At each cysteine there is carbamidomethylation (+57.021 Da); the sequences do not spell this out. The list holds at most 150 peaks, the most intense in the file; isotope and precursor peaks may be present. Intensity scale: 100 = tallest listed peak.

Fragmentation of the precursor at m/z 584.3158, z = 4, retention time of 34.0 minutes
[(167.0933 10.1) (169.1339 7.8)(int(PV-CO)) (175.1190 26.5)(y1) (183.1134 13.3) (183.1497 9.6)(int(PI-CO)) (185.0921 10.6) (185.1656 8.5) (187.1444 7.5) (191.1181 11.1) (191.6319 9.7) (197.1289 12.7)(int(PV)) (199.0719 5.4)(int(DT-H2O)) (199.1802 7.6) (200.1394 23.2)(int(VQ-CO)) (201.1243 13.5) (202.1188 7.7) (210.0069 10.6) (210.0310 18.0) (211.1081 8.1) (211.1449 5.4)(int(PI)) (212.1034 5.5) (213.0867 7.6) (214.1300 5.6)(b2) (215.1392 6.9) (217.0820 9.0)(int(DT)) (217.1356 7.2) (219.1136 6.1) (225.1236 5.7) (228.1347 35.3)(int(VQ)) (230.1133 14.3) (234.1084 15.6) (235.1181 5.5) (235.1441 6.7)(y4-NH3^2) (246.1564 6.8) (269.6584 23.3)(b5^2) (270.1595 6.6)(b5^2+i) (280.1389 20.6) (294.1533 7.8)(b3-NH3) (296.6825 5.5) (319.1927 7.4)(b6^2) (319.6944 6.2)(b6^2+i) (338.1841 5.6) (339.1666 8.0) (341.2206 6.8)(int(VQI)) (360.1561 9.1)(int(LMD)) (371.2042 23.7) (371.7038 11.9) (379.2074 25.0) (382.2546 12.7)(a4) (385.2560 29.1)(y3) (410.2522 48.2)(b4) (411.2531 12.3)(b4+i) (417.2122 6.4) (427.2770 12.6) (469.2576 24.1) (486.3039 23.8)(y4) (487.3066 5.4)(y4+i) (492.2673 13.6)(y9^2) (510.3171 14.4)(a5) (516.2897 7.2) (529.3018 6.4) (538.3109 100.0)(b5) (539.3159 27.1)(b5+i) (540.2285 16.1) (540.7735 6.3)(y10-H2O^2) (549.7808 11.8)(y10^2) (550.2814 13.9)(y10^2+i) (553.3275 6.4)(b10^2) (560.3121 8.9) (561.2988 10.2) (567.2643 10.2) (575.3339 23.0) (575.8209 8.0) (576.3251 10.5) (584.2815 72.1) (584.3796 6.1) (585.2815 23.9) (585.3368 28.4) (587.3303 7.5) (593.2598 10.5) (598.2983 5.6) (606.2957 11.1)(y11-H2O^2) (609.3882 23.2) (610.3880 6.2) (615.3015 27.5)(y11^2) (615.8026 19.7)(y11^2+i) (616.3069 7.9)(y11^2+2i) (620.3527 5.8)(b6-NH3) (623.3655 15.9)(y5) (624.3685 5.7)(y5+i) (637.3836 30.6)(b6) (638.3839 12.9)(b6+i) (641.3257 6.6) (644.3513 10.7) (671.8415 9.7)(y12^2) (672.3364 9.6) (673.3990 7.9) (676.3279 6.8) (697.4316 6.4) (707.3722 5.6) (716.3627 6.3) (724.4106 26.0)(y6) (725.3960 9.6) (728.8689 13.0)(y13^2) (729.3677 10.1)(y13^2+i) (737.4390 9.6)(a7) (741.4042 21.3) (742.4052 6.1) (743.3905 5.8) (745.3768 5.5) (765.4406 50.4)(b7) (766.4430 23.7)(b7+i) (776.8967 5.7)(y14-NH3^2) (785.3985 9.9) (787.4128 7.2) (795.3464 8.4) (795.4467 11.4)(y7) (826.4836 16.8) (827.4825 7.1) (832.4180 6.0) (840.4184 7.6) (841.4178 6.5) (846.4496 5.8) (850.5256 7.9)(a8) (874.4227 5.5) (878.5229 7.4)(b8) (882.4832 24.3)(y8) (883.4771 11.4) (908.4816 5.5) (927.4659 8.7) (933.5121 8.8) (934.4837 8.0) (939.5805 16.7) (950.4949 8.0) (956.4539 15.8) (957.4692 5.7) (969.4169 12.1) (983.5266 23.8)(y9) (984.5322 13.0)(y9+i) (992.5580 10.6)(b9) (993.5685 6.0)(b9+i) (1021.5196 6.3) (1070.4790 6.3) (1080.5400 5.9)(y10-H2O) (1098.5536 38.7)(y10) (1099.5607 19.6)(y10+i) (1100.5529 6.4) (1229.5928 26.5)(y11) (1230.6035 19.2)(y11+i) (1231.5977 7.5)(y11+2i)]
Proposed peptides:
1. RGPVQVQINLMDTSATHTPIR | almost certain
Calculated monoisotopic mass: 2333.2274 Da
Mass error: +2.9 ppm
Explained intensity: 52%
Backbone bonds with an ion: 17 of 20
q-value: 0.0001
Taxon: Toxoplasma gondii
Precursor neutral mass: 2333.234 Da
Residues whose order the peaks leave open: R1-G2, P3-V4, P19-I20
Likely also present: AAHVPVPDFSQ (2+), giving 234.11: y2; 280.14: b3; 379.21: b4; 575.33: b6; 593.26: y5; 787.41: b8; 934.48: b9

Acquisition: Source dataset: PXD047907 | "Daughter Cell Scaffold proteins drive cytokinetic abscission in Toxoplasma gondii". Sample origin: Toxoplasma gondii GT1. The sample: material: tachyzoites. Proteolysis: trypsin. Instrument used: Q Exactive.